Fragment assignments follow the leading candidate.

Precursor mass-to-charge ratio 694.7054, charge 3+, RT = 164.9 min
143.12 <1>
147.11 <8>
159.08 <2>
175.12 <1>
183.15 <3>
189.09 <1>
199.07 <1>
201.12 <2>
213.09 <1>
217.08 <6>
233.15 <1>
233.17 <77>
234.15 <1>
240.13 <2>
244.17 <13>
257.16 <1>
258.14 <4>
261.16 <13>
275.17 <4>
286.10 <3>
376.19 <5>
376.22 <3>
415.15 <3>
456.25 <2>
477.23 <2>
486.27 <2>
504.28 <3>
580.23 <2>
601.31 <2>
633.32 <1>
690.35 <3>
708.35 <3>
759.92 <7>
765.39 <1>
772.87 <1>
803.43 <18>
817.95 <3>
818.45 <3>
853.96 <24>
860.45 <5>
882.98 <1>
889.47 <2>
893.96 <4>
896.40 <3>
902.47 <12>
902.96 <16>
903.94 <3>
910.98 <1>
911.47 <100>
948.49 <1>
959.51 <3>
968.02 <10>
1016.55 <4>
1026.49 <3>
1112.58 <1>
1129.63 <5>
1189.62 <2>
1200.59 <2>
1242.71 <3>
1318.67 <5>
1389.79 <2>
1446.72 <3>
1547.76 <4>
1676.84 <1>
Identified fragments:
147.11 y1
275.17 y2
376.22 y3
504.28 y4
633.32 y5
1016.55 y8
1129.63 y9
1242.71 y10
1389.79 y11
759.92 y12 2+
803.43 y13 2+
853.96 y14 2+
911.47 y15 2+
968.02 y16 2+
261.16 b2
376.19 b3
477.23 b4
257.16 y2-H2O
258.14 y2-NH3
486.27 y4-H2O
902.47 y15-H2O 2+
902.96 y15-NH3 2+
233.17 a2
189.09 int. TS
199.07 int. DT-H2O
217.08 int. DT
Peptide matches:
  FIDTSQ[Deamidated]FILNRLEQTQK, high
PTMs: deamidation on Q6
Theoretical neutral mass: 2081.0793 Da
Error: +7.2 ppm
Bonds covered: 14 of 16
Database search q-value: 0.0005
Measured neutral mass: 2081.094 Da

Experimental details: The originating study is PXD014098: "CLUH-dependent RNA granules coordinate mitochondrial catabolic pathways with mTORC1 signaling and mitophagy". The analysed material came from Mus musculus. Proteins were digested with trypsin. Precursors were fragmented using HCD; instrument: Q Exactive.